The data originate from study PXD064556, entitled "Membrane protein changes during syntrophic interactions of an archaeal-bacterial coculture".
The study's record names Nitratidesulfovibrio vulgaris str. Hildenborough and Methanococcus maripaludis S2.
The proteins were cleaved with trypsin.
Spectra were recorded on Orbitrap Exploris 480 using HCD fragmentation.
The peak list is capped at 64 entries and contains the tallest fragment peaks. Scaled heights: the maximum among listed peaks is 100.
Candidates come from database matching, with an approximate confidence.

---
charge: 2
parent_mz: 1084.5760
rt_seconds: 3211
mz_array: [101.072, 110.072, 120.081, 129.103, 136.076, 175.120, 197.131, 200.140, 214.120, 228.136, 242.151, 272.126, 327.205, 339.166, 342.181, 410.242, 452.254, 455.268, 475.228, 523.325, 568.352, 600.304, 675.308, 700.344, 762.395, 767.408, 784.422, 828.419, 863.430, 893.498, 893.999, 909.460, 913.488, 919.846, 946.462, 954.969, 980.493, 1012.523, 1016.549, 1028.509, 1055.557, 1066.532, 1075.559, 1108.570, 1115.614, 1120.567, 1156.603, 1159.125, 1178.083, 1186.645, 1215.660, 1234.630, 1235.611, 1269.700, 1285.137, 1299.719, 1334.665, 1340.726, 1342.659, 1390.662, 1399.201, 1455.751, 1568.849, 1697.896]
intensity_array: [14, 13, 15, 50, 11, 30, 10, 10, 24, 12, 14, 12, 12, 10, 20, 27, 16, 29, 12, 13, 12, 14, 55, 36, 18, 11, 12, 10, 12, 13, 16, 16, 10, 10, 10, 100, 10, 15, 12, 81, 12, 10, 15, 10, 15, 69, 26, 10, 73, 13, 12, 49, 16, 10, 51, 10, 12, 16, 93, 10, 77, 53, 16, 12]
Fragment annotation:
  175.120 y1 +R
  1055.557 y9
  1156.603 y10 +T
  1269.700 y11 +L
  1340.726 y12 +A
  1455.751 y13 +D
  1568.849 y14 +L
  1697.896 y15 +E
  913.488 y16++ +K
  272.126 b3 +GVD
  600.304 b6 +AKE
  828.419 b8 +LD
  1012.523 b10 +AL
  129.103 a2
  1075.559 precursor-H2O++
  120.081 imm. F
Hits:
1. GVDAKELDALTTFFSDALVR	confident, 99%
Elemental formula: C97H154N24O32; Monoisotopic mass: 2167.1161 Da; Precursor error: +9.8 ppm; Intensity explained: 21%; Cleavages seen: 10 of 19; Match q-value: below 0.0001; From protein: Lipoprotein, putative (DVU_3249, Q726B6); Location: 83-102; Species: Nitratidesulfovibrio vulgaris